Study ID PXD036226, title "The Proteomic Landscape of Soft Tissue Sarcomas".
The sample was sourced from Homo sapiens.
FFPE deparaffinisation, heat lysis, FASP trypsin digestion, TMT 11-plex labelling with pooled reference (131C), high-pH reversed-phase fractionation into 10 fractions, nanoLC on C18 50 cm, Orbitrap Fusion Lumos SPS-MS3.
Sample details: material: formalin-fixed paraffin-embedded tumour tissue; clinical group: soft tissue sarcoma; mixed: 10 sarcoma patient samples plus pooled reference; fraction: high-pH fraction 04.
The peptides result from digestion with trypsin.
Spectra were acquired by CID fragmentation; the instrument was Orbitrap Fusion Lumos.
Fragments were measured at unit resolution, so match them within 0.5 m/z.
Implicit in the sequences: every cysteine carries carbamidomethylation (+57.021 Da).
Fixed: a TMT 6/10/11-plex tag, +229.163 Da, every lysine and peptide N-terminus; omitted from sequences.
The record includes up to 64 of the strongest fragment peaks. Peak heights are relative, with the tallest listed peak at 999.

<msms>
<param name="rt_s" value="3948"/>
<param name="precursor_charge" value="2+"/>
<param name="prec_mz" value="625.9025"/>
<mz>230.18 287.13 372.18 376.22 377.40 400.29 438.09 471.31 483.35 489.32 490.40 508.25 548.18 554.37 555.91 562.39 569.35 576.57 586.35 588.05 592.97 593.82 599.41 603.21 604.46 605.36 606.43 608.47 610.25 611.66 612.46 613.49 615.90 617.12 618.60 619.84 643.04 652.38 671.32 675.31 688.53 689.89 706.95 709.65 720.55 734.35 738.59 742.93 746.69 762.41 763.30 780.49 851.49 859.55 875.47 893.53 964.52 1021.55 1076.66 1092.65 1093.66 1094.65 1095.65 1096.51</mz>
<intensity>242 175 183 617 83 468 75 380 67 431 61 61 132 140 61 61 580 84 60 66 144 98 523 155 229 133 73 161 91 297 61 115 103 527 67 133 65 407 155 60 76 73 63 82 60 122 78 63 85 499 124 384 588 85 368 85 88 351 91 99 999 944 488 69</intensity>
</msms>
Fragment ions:
- 376.22: y1 +K
- 489.32: y2 +L
- 652.38: y3 +Y
- 780.49: y4 +Q
- 851.49: y5 +A
- 964.52: y6 +L
- 287.13: b1 +G
- 400.29: b2 +L
- 471.31: b3 +A
- 599.41: b4 +Q
- 762.41: b5 +Y
- 875.47: b6 +L
- 372.18: a2
- 617.12: p-H2O++
- 377.40: y1 isotope
- 490.40: y2 isotope
- 763.30: b5 isotope
Interpretation: GLAQYLK
Confidence: 99%
Alternative assignments: none found
Chemical formula: C53[13C]8H101N11[15N]2O14
Error: +8.3 ppm
Cleavages seen: 6 of 6
Taxon: Homo sapiens
Observed mass: 1249.790 Da
Residues whose order the peaks leave open: none